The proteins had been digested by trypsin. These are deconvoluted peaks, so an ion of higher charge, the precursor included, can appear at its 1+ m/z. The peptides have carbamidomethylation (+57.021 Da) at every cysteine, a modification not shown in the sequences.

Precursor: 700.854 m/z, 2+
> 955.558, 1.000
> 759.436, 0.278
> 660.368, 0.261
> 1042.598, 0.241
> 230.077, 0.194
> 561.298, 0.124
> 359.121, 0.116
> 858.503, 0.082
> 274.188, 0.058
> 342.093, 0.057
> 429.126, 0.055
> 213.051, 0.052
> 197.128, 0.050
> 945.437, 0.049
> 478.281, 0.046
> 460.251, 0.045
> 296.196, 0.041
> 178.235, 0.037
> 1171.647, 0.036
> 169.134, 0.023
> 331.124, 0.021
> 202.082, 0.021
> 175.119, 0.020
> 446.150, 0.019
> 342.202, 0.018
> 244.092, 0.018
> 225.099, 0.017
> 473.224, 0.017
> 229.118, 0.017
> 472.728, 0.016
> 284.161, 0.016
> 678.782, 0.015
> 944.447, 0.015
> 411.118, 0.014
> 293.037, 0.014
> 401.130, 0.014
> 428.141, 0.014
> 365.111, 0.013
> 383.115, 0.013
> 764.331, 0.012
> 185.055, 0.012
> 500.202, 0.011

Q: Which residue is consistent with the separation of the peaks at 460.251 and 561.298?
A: That is a gap of 101.047, so it matches threonine (T) (residue mass 101.048).

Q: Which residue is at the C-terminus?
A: R (arginine).

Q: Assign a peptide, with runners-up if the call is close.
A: {"DNESPVVVTGEVR": "secure, 99%"}

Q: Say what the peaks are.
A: 169.134 PV-CO internal | 175.119 y1 | 197.128 PV internal | 202.082 a2 | 213.051 b2-NH3 | 229.118 EV internal | 230.077 b2 | 244.092 NE internal | 274.188 y2 | 284.161 SPV internal | 296.196 PVV internal | 331.124 a3 | 342.093 b3-NH3 | 359.121 b3 | 428.141 b4-H2O | 429.126 b4-NH3 | 446.150 b4 | 460.251 y4 | 478.281 y9++ | 561.298 y5 | 660.368 y6 | 759.436 y7 | 858.503 y8 | 955.558 y9 | 1042.598 y10 | 1171.647 y11